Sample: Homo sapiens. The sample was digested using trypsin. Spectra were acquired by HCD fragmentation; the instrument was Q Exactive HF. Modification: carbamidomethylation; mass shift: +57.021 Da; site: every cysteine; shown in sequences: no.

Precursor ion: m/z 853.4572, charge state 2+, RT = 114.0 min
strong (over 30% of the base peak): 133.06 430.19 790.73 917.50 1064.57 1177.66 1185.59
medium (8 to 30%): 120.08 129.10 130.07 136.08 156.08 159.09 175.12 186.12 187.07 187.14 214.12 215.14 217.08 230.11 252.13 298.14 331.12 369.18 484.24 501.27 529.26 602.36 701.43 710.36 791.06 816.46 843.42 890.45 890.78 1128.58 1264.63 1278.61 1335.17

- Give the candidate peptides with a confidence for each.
  VSENVIFTDVNSILR (99%)

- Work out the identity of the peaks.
  120.08	imm. F
175.12	y1
298.14	b3-H2O
331.12	internal-SEN
430.19	b4
501.27	a5
529.26	b5
602.36	y5
701.43	y6
816.46	y7
890.45	b8
917.50	y8
1064.57	y9
1177.66	y10

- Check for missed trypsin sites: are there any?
  There are none.

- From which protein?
  Bifunctional glutamate/proline--tRNA ligase (EPRS1, P07814), residues 42 to 56.

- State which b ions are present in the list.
  b4, b5 and b8.